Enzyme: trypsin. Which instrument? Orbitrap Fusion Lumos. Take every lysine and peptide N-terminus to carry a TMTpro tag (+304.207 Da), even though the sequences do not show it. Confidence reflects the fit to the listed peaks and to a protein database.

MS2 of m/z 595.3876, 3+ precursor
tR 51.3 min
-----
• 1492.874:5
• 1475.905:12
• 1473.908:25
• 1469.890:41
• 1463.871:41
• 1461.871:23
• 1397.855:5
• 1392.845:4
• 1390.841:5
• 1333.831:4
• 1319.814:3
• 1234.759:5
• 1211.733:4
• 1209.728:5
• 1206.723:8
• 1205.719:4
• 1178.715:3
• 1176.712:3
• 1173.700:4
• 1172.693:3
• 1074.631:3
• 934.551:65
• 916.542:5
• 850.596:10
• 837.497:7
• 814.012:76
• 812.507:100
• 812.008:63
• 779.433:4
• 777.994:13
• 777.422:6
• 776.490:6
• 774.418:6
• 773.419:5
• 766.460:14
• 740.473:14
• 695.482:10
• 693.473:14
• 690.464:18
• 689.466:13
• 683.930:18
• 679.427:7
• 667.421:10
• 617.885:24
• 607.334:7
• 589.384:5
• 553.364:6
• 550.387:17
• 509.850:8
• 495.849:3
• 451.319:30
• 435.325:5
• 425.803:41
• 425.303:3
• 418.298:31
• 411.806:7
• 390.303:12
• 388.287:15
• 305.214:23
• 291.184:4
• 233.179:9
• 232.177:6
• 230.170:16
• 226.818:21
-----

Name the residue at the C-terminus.
It is lysine (K).

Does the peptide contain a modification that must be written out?
Modifications to report: none.

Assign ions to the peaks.
451.319 y1 +K, 550.387 y2 +V, 679.427 y3 +E, 766.460 y4 +S, 837.497 y5 +A, 934.551 y6 +P, 683.930 y7(2+) +K, 418.298 b1 +L, 850.596 b2 +K, 425.803 b2(2+), 509.850 b4(2+) +PA, 553.364 b5(2+) +S, 1234.759 b6 +E, 617.885 b6(2+), 1333.831 b7 +V, 667.421 b7(2+), 916.542 y6-18, 390.303 a1, 589.384 precursor-18(3+), 305.214 tag ion

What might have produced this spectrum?
LKPASEVK (99%)